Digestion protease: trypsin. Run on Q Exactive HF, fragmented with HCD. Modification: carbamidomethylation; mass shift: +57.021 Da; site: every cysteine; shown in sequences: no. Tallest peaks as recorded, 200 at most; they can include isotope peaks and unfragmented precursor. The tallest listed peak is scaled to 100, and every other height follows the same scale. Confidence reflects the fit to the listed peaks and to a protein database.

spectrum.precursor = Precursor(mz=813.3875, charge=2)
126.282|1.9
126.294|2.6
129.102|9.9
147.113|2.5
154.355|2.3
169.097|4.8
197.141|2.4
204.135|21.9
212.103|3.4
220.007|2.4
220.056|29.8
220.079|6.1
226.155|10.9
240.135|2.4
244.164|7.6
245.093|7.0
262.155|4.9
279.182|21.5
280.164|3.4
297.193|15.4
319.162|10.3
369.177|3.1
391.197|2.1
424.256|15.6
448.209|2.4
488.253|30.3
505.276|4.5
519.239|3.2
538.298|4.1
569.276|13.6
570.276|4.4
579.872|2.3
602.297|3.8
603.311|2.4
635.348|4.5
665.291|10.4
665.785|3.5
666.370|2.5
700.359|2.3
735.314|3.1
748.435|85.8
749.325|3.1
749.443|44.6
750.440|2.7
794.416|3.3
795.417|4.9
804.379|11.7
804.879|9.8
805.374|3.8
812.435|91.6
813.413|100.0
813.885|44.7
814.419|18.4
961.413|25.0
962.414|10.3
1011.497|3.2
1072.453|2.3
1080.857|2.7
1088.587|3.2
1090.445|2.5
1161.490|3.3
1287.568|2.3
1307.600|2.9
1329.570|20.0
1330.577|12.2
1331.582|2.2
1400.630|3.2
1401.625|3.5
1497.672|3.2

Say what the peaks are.
mz,ion
147.113,y1
204.135,y2
319.162,y3
448.209,y4
519.239,y5
735.314,y7
961.413,y9
1090.445,y10
1161.490,y11
1329.570,y13
665.291,y13^2+
1400.630,y14
1497.672,y15
749.325,y15^2+
226.155,b2
297.193,b3
1307.600,b13
129.102,y1-H2O
1072.453,y10-H2O
279.182,b3-H2O
280.164,b3-NH3
804.379,precursor-H2O^2+
240.135,int. APA
369.177,int. PAAE
804.879,precursor-H2O^2+ iso1
805.374,precursor-H2O^2+ iso2
962.414,y9 iso1
1330.577,y13 iso1
1331.582,y13 iso2
1401.625,y14 iso1

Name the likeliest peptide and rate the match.
1) KPAPAAEPESEAEDGK - very high, 99%

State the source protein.
Stretchin-Mlck, isoform R (Strn-Mlck, A1ZA73), residues 1192 to 1207.

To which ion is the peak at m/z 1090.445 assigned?
At m/z 1090.445 the ion is y10, which denotes the last 10 residues (EPESEAEDGK), charge 1+.

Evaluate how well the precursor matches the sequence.
The expected m/z is 813.3863, making the error +1.5 ppm.